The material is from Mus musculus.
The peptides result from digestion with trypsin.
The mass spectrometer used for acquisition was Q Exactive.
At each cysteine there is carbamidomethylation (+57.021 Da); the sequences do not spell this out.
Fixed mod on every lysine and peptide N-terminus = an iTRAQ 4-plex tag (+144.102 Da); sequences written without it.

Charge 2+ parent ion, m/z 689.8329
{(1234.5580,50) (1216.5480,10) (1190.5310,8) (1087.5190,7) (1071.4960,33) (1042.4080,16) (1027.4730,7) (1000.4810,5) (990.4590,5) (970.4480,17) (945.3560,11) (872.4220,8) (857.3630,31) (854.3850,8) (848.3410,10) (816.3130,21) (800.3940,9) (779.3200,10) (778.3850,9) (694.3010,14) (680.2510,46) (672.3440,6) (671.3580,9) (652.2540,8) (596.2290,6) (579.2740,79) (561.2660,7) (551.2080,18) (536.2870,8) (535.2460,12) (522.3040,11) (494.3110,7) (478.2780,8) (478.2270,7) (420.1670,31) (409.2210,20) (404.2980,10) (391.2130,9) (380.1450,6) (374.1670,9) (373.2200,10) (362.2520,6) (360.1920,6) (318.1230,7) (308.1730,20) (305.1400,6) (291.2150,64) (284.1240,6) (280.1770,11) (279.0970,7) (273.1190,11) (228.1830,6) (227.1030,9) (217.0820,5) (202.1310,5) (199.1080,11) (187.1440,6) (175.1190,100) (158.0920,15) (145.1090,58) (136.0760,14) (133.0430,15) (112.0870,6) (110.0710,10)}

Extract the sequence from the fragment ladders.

Precursor (2+) at m/z 689.8329: neutral mass 1377.651 Da.

The y ions, taken from the C-terminus, build up from water plus a proton (19.018):
y1 175.1190: +156.1012 = R
y(n) 478.2270: +303.1080 = an unresolved gap
y(n) 579.2740: +101.0470 = T
y(n) 694.3010: +115.0270 = D
y(n) 857.3630: +163.0620 = Y
y(n) 970.4480: +113.0850 = L/I
y(n) 1071.4960: +101.0480 = T
From the last y ion up to MH+: 307.16 = Y with the terminal +144.10

b ions in order from the N-terminus, measured from a proton (1.007):
b1 308.1730: +307.1657 = Y with the terminal +144.10
b2 409.2210: +101.0480 = T
b3 522.3040: +113.0830 = L/I
b5 800.3940: +278.0900 = perhaps D + Y, or F + M, or M + M(+15.99) (order unknown)

Partial sequence: YTLYDT<303.1080>R. L is written for L/I.

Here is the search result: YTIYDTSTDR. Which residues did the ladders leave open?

303.1080 Da is STD, whose residues add up to 303.107.
Calculated mass 1377.653 Da; observed 1377.651 Da.

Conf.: near certain, 99%
Fragment matches: 112.0870 = R-NH3 immonium | 136.0760 = Y immonium | 145.1090 = whole tag | 158.0920 = y1-NH3+ | 175.1190 = y1+ | 217.0820 = int DT | 273.1190 = y2-NH3+ | 279.0970 = int YD | 280.1770 = a1+ | 308.1730 = b1+ | 374.1670 = y3-NH3+ | 380.1450 = int YDT | 391.2130 = b2-H2O+ | 409.2210 = b2+ | 478.2270 = y4+ | 494.3110 = a3+ | 522.3040 = b3+ | 561.2660 = y5-H2O+ | 579.2740 = y5+ | 694.3010 = y6+ | 800.3940 = b5+ | 857.3630 = y7+ | 970.4480 = y8+ | 1071.4960 = y9+